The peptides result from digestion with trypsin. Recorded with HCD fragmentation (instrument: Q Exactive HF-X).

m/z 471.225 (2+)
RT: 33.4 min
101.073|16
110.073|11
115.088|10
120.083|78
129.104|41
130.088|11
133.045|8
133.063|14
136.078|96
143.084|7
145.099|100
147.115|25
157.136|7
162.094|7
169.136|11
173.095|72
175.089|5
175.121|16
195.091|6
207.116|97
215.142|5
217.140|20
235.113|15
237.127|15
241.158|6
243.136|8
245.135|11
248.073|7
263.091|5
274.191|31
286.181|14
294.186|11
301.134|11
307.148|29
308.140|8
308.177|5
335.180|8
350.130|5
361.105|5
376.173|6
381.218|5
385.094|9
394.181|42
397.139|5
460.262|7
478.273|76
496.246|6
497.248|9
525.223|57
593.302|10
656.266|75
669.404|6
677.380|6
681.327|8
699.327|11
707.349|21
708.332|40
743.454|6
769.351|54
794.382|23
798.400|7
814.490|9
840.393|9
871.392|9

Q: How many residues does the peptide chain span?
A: 8 residues.

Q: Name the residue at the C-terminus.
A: Lysine, symbol K.

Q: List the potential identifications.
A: TAIMMSC(+57.02)K, probability 99%

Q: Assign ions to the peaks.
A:
- 129.10: y1-H2O
- 130.09: y1-NH3
- 133.05: immonium C(cam)
- 145.10: a2
- 147.12: y1
- 173.10: b2
- 286.18: b3
- 307.15: y2
- 376.17: y6-H2O 2+
- 394.18: y3
- 525.22: y4
- 656.27: y5
- 769.35: y6
- 840.39: y7

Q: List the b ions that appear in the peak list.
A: b2 and b3.

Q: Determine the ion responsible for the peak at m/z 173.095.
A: At m/z 173.095: b2, corresponding to the first 2 residues (TA), charge 1+.